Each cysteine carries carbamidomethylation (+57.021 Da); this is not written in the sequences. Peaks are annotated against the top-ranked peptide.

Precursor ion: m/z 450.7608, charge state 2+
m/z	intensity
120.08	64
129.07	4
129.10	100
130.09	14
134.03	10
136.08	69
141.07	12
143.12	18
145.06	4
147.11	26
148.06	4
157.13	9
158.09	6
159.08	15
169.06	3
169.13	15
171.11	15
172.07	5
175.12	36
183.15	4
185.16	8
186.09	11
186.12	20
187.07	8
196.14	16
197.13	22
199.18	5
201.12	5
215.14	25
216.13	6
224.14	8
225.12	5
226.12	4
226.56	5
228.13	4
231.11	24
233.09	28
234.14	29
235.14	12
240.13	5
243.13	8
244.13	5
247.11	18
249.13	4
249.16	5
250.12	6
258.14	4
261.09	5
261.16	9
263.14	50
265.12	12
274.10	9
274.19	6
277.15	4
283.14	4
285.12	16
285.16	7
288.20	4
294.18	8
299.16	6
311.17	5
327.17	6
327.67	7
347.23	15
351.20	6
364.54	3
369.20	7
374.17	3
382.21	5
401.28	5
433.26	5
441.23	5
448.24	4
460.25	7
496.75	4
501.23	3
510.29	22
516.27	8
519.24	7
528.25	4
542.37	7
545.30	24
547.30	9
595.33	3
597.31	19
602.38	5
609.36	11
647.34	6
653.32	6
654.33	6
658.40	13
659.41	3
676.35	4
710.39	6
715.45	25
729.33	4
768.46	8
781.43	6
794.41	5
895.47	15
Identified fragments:
- 129.10: y1-H2O
- 130.09: y1-NH3
- 147.11: y1
- 215.14: a2
- 225.12: b2-H2O
- 243.13: b2
- 244.13: y2-NH3
- 261.16: y2
- 545.30: y5
Suggested sequence: ELIGNLNK - 90%
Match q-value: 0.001
Species: Fervidobacterium pennivorans
Order not shown by the fragments: E1-L2, G4-L6

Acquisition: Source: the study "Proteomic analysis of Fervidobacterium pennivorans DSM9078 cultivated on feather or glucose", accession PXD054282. Sample source (organism): Fervidobacterium pennivorans DSM 9078. Protease: trypsin. The mass spectrometer used for acquisition was Orbitrap Exploris 480.